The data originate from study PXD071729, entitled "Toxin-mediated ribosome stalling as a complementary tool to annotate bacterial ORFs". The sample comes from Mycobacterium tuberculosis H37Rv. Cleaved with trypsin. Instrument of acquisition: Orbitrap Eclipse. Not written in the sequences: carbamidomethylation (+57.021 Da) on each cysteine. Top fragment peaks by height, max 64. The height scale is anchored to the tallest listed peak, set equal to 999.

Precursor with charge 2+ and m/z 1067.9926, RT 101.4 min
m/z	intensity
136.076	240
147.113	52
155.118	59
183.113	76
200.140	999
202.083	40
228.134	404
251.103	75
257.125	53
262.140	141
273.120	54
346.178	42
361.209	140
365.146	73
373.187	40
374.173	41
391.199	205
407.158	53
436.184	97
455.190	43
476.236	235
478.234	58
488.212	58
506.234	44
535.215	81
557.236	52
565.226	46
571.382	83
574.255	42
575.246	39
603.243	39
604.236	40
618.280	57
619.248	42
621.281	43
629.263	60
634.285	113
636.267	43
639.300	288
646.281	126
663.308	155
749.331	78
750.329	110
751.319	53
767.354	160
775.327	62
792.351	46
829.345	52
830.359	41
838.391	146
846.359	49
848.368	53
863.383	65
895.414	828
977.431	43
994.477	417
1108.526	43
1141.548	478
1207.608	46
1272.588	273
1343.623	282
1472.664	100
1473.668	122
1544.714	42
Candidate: NIYSNAEAMFVGAQYDVDK - 0.99
Mods: none; Molecular formula: C94H139N23O32S; Calculated monoisotopic mass: 2133.9677 Da; Precursor mass error: +1.4 ppm; Share of listed intensity explained: 83%; Backbone bonds with an ion: 16 of 18; Protein: Putative ligase Rv1013 (pks16, O05598); Location: 176-194; Taxon: Mycobacterium tuberculosis; Order taken from the database: N1-I2, N5-A6
Interpreted peaks: 147.113 = y1, 262.140 = y2, 361.209 = y3, 476.236 = y4, 639.300 = y5, 767.354 = y6, 838.391 = y7, 895.414 = y8, 994.477 = y9, 1141.548 = y10, 1272.588 = y11, 1343.623 = y12, 1472.664 = y13, 228.134 = b2, 391.199 = b3, 478.234 = b4, 663.308 = b6, 792.351 = b7, 863.383 = b8, 621.281 = y5-H2O, 750.329 = y6-NH3, 373.187 = b3-H2O, 374.173 = b3-NH3, 574.255 = b5-H2O, 575.246 = b5-NH3, 646.281 = b6-NH3, 775.327 = b7-NH3, 846.359 = b8-NH3, 200.140 = a2, 202.083 = SN internal, 251.103 = YS internal, 257.125 = GAQ internal, 273.120 = SNA internal, 365.146 = YSN internal, 407.158 = QYD internal, 436.184 = YSNA internal, 136.076 = imm Y, 1473.668 = y13 M+1